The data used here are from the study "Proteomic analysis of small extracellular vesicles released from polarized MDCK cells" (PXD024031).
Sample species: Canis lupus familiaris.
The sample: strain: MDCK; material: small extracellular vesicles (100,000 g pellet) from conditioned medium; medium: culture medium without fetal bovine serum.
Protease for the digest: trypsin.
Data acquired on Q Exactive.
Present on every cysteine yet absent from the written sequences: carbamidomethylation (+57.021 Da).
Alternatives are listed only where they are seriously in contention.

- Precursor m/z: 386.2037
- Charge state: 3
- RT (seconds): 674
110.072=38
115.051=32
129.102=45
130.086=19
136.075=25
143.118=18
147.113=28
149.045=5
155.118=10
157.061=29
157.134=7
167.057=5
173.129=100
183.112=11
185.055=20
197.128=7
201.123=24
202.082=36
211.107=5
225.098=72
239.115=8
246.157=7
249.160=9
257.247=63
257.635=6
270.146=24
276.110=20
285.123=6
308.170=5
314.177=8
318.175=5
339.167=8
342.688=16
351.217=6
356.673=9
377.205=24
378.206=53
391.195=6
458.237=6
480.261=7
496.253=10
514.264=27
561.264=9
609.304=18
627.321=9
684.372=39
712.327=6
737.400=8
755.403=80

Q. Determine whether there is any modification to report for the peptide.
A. No, none to report.

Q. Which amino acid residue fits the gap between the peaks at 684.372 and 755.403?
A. The gap equals 71.031 and corresponds to alanine (A), which has a residue mass of 71.037.

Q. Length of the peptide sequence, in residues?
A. A total of 11 residues.

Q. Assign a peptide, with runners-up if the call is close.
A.
#1 SNTVAGLHTEK, 0.99

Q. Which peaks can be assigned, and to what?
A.
int(TV-CO) 173.129
y7 755.403
y7++ 378.206
y1-H2O 129.102
y6 684.372
Imm-H 110.072
b2 202.082
y1 147.113
y4 514.264
int(TV) 201.123
y3 377.205
b2-NH3 185.055
y1-NH3 130.086
y6++ 342.688
int(TV-H2O) 183.112
y4-H2O 496.253
y5++ 314.177
int(HT) 239.115
y7-H2O 737.400
y4++ 257.635
b3-H2O 285.123
int(GLH) 308.170

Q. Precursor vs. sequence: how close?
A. Theoretical m/z = 386.2034, thus error = +0.8 ppm.

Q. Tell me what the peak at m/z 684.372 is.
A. The peak at m/z 684.372 is y6: the last 6 residues (GLHTEK), charge 1+.

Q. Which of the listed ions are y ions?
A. y1, y3, y4, y5, y6 and y7.

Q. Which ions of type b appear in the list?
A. b2.